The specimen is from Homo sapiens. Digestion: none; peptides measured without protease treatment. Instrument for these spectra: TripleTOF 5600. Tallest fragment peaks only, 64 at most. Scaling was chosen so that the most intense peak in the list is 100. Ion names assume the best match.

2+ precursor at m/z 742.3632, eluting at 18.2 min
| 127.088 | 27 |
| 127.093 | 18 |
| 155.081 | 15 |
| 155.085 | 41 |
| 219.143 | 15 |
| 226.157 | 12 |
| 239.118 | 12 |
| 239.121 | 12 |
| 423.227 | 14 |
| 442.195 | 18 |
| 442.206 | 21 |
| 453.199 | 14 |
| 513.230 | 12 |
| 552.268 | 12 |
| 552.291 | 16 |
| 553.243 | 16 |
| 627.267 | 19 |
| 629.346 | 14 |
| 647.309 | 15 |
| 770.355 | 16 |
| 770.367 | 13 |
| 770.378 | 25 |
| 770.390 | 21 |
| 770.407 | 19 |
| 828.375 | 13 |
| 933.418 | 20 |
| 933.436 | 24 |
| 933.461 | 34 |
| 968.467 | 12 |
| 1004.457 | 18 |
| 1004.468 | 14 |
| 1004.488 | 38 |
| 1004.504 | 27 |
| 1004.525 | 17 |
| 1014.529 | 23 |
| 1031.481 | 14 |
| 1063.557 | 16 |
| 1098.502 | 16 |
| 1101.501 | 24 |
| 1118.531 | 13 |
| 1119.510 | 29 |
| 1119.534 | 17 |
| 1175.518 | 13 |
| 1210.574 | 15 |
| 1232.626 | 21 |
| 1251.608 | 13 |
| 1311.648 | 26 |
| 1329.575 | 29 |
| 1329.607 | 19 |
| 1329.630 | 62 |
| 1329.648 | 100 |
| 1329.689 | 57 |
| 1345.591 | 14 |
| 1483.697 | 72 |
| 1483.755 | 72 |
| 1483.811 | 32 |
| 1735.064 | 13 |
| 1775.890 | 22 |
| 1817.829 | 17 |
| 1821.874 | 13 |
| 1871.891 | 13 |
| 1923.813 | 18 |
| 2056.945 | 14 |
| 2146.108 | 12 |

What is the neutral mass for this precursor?
Multiplying (m/z − 1.00728) by 2 gives a neutral mass of 1482.712 Da.

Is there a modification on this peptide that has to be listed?
Modifications to report: none.

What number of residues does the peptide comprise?
Its length is 14 residues.

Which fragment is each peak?
442.206 y4
770.378 y7 +SIQ
933.436 y8 +Y
1004.488 y9 +A
1119.510 y10 +D
1232.626 y11 +L
1329.648 y12 +P
155.081 b2 +GP
239.118 y2-H2O
552.268 y5-H2O
553.243 y5-NH3
1101.501 y10-H2O
1311.648 y12-H2O
1210.574 b12-NH3
127.088 a2
423.227 internal-PPLD
647.309 internal-PLDAYS

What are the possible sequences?
GPPLDAYSIQGQHT (0.99)

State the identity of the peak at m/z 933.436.
m/z 933.436 is labelled y8, which refers to the last 8 residues (YSIQGQHT), charge 1+.